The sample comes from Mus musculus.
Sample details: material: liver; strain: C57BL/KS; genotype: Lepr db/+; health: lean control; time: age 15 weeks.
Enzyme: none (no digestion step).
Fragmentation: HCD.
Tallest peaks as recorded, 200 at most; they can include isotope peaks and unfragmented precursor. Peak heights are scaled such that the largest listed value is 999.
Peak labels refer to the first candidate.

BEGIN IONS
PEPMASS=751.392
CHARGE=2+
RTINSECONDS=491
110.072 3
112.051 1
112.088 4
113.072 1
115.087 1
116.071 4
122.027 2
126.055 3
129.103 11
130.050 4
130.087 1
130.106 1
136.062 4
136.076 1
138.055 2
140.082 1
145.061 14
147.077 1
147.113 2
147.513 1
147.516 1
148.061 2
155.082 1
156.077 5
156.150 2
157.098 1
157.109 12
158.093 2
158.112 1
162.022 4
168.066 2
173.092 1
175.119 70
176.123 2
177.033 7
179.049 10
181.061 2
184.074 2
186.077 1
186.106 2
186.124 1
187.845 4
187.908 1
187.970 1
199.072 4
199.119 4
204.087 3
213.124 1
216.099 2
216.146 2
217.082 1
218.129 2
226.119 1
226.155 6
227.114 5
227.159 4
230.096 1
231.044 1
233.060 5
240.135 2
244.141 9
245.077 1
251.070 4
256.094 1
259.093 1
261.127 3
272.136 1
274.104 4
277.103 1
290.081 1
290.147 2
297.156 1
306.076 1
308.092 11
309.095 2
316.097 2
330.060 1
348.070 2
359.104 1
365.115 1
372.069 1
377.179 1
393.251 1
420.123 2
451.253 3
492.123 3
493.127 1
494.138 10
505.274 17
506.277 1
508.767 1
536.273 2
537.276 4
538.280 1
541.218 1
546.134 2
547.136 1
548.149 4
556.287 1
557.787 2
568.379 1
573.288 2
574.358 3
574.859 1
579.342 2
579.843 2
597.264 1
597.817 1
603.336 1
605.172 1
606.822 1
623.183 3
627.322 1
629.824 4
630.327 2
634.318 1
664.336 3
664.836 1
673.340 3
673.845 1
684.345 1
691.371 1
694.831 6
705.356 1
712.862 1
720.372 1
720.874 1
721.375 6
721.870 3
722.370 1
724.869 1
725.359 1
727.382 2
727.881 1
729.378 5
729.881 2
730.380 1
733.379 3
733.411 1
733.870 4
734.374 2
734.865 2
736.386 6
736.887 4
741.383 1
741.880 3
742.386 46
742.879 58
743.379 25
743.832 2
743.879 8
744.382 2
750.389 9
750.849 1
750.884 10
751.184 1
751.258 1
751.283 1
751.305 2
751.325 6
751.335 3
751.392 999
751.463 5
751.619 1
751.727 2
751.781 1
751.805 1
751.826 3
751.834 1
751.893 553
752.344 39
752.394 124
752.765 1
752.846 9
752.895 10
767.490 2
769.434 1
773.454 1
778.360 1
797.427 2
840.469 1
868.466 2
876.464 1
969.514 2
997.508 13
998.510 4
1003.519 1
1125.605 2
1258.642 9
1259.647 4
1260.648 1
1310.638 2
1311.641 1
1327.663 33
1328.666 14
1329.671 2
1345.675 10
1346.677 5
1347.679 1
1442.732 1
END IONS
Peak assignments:
* 112.088 = immonium R-NH3
* 155.082 = PG internal
* 157.109 = y1-H2O
* 158.093 = y1-NH3
* 158.112 = y1-H2O isotope
* 175.119 = y1
* 176.123 = y1 isotope
* 216.099 = GTG internal
* 216.146 = a2
* 227.114 = b2-NH3
* 244.141 = b2
* 272.136 = y2-H2O
* 290.147 = y2
* 377.179 = y3
* 505.274 = y4
* 506.277 = y4 isotope
* 556.287 = b6
* 597.817 = b13-H2O++
* 606.822 = b13++
* 627.322 = b7
* 629.824 = y13++
* 630.327 = y13++ isotope
* 634.318 = y5
* 664.336 = b14++
* 664.836 = b14++ isotope
* 673.340 = y14++
* 673.845 = y14++ isotope
* 684.345 = b8
* 705.356 = y6
* 742.386 = precursor-H2O++
* 742.879 = precursor-NH3++
* 743.379 = precursor-NH3++ isotope
* 743.879 = precursor-NH3++ 2nd isotope
* 744.382 = precursor-NH3++ 3rd isotope
* 751.392 = precursor++
* 769.434 = a9
* 797.427 = b9
* 840.469 = a10
* 868.466 = b10
* 969.514 = a11
* 997.508 = b11
* 998.510 = b11 isotope
* 1003.519 = y10
* 1125.605 = b12
* 1258.642 = y13
* 1259.647 = y13 isotope
* 1260.648 = y13 2nd isotope
* 1310.638 = b14-NH3
* 1311.641 = b14-NH3 isotope
* 1327.663 = b14
* 1328.666 = b14 isotope
* 1329.671 = b14 2nd isotope
* 1345.675 = y14
* 1346.677 = y14 isotope
* 1347.679 = y14 2nd isotope
Peptide matches: {"RSPGTGAGLAEKSDR": "99%"}
PTMs: none
Elemental formula: C60H104N22O23
Cleavages seen: 12 of 14
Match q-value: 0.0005
Organism: Mus musculus
Precursor neutral mass: 1500.769 Da
Residues whose order the peaks leave open: P3-T5